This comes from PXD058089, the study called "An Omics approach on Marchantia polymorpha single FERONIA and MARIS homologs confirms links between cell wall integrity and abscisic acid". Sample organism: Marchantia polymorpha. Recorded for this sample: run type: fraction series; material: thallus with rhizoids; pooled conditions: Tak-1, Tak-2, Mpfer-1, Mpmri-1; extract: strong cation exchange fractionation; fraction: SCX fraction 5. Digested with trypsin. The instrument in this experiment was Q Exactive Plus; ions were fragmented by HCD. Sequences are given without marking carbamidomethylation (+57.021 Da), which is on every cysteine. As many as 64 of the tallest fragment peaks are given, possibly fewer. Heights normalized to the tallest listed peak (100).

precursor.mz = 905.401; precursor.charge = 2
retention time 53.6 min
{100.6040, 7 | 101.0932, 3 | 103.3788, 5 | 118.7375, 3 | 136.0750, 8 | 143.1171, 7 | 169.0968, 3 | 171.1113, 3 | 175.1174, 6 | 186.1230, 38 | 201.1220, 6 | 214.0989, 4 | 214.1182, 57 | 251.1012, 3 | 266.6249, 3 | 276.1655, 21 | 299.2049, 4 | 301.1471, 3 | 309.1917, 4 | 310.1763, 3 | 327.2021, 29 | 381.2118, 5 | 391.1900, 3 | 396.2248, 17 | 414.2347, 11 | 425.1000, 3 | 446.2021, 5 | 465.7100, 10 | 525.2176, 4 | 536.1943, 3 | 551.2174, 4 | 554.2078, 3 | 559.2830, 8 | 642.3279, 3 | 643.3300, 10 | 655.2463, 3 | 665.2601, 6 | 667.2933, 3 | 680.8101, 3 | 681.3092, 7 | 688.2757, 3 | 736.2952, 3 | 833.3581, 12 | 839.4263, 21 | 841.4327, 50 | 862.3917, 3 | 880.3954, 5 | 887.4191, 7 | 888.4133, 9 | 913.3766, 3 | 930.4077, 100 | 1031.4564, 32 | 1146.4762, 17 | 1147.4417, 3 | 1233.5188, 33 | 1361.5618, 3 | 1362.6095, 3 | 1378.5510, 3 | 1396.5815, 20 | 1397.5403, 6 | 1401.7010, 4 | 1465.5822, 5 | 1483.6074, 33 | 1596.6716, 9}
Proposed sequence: NVLSYSDTPPANCDTR (confidence 0.90)
Modifications: only the fixed ones
Calculated monoisotopic mass: 1808.7999 Da
Intensity explained: 73%
Backbone bonds with an ion: 14 of 15
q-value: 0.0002
Neutral mass: 1808.787 Da
Annotation: 136.0750 -> imm. Y | 169.0968 -> internal-PA | 175.1174 -> y1 | 186.1230 -> a2 | 201.1220 -> internal-LS | 214.1182 -> b2 | 251.1012 -> internal-SY | 276.1655 -> y2 | 299.2049 -> a3 | 309.1917 -> b3-H2O | 310.1763 -> b3-NH3 | 327.2021 -> b3 | 391.1900 -> y3 | 396.2248 -> b4-H2O | 414.2347 -> b4 | 465.7100 -> y8 2+ | 551.2174 -> y4 | 559.2830 -> b5-H2O | 655.2463 -> internal-PPANCD | 665.2601 -> y5 | 736.2952 -> y6 | 833.3581 -> y7 | 862.3917 -> b8-H2O | 880.3954 -> b8 | 913.3766 -> y8-NH3 | 930.4077 -> y8 | 1031.4564 -> y9 | 1146.4762 -> y10 | 1233.5188 -> y11 | 1378.5510 -> y12-H2O | 1396.5815 -> y12 | 1465.5822 -> y13-H2O | 1483.6074 -> y13 | 1596.6716 -> y14